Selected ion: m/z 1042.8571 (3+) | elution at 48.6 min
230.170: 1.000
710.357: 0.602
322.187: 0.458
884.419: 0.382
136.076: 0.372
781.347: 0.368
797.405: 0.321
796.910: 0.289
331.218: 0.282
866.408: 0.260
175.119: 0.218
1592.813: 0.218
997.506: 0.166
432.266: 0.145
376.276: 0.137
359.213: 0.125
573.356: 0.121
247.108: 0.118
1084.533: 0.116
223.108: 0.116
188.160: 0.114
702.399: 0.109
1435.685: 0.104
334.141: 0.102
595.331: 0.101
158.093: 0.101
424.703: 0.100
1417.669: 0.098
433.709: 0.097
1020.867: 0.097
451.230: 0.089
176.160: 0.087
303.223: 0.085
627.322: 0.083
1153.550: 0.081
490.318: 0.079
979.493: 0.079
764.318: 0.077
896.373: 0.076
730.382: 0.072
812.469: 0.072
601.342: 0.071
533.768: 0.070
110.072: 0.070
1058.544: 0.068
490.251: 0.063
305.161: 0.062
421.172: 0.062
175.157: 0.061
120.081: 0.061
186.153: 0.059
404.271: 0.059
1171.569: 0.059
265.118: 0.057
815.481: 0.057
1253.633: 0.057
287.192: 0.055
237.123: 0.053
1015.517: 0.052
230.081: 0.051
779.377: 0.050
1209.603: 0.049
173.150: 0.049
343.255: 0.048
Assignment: (tmt)-TTYDSSLSSYTVPLEK(tmt)DNSEEFR, 99%
Modifications: a TMT 6/10/11-plex tag on the N-terminus and a TMT 6/10/11-plex tag on K16
Theoretical neutral mass: 3125.5446 Da
Cleavages seen: 16 of 22
Interpreted peaks: {"175.12": "y_1", "322.19": "y_2", "451.23": "y_3", "781.35": "y_6", "896.37": "y_7", "1253.63": "y_8", "627.32": "y_8(2+)", "1592.81": "y_11", "796.91": "y_11(2+)", "331.22": "b_1", "432.27": "b_2", "595.33": "b_3", "710.36": "b_4", "884.42": "b_6", "997.51": "b_7", "1084.53": "b_8", "1171.57": "b_9", "1435.69": "b_11", "158.09": "y_1-NH3", "305.16": "y_2-NH3", "764.32": "y_6-NH3", "779.38": "b_5-H2O", "866.41": "b_6-H2O", "979.49": "b_7-H2O", "1153.55": "b_9-H2O", "1417.67": "b_11-H2O", "303.22": "a_1", "404.27": "a_2", "237.12": "int. TY-CO", "247.11": "int. TY-H2O", "265.12": "int. TY", "812.47": "int. PLEK(tmt)D", "120.08": "immonium F", "136.08": "immonium Y", "230.17": "tag ion", "797.41": "y_11(2+) M+1"}

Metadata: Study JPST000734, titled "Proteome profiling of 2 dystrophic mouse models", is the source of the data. Organism(s): Mus musculus. Sample conditions: strain: C57BL/6 background; material: tibialis anterior muscle; health: mixed: healthy and Duchenne muscular dystrophy models; time: 80 weeks of age; multiplexed genotypes: wild type, mdx, mdx52 (3 mice each); fraction: IEF fraction 24. Proteolytic enzyme: trypsin. Precursors were fragmented using HCD; instrument: Q Exactive.